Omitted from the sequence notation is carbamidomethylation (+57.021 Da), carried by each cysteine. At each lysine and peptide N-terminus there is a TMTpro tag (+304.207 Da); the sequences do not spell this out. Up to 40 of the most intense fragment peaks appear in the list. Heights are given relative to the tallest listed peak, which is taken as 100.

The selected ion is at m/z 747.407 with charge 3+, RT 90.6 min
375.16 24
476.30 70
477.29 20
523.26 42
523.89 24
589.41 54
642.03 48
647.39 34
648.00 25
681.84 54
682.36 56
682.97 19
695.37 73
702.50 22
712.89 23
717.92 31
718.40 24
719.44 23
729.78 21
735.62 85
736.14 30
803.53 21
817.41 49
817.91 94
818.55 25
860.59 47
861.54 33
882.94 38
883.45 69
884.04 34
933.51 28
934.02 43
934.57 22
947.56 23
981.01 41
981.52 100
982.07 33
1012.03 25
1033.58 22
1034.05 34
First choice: WEVTATAETSGTLLTLSR [highly likely, 90%]
Formula: C92[13C]7H163N23[15N]2O33; Monoisotopic mass: 2239.2021 Da; Intensity explained: 30%; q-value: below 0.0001; Source protein: cAMP-binding proteins-catabolite gene activator and regulatory subunit of cAMP-dependent protein kinase (KY5_0683, A0A291Q1T7); Residues: 176-193; Measured neutral mass: 2239.199 Da
Labelled peaks:
375.16 24 y3
476.30 70 y4
477.29 20 y4 iso1
523.26 42 unknown
523.89 24 unknown
589.41 54 y5
642.03 48 unknown
647.39 34 b9^2+
648.00 25 unknown
681.84 54 unknown
682.36 56 unknown
682.97 19 unknown
695.37 73 unknown
702.50 22 y6
712.89 23 unknown
717.92 31 unknown
718.40 24 unknown
719.44 23 unknown
729.78 21 unknown
735.62 85 unknown
736.14 30 unknown
803.53 21 y7
817.41 49 unknown
817.91 94 unknown
818.55 25 unknown
860.59 47 y8
861.54 33 y8 iso1
882.94 38 unknown
883.45 69 b14^2+
884.04 34 unknown
933.51 28 b15^2+
934.02 43 unknown
934.57 22 unknown
947.56 23 y9
981.01 41 unknown
981.52 100 unknown
982.07 33 unknown
1012.03 25 unknown
1033.58 22 unknown
1034.05 34 b17^2+

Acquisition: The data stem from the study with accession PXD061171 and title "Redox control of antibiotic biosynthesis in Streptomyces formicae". Sample from Streptomyces formicae. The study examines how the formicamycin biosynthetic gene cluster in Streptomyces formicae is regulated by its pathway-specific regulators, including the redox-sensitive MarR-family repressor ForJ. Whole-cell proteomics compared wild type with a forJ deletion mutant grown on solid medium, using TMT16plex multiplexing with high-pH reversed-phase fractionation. Sample details: material: whole-cell biomass; medium: SFM agar; time: 5 days growth. The sample was digested using trypsin. Setup: Orbitrap Eclipse, CID. Fragments were measured at unit resolution, so match them within 0.5 m/z.